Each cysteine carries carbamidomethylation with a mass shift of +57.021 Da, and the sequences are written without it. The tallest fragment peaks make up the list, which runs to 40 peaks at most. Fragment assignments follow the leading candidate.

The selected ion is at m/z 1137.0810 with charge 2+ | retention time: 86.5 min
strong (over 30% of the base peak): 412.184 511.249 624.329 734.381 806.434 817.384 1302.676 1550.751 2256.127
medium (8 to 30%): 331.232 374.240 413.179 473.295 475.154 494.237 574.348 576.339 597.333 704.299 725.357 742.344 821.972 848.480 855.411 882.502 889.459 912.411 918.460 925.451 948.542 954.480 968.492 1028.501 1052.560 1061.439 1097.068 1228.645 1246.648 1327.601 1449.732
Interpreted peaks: 374.240 y4, 574.348 y6 +TV, 734.381 y7 +C, 1302.676 y13, 1449.732 y14 +M(ox), 725.357 y14^2, 1550.751 y15 +T, 412.184 b5, 511.249 b6 +V, 624.329 b7 +L, 1028.501 b11, 1327.601 b14 +GNQ, 1228.645 y12-NH3, 806.434 b9-H2O
Interpretation: (pyro)-QATGAVLVTM(ox)GGNQVLCTVVGAK [fairly confident, 90%]
Chemical formula: C96H165N27O32S2
Precursor mass error: -3.6 ppm
Neutral mass: 2272.147 Da
Order not fixed by the main ion series: Q1-A5, G12-Q14, V15-L16, T18-V19, V20-K23

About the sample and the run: The peptides result from digestion with trypsin. The instrument in this experiment was timsTOF Pro.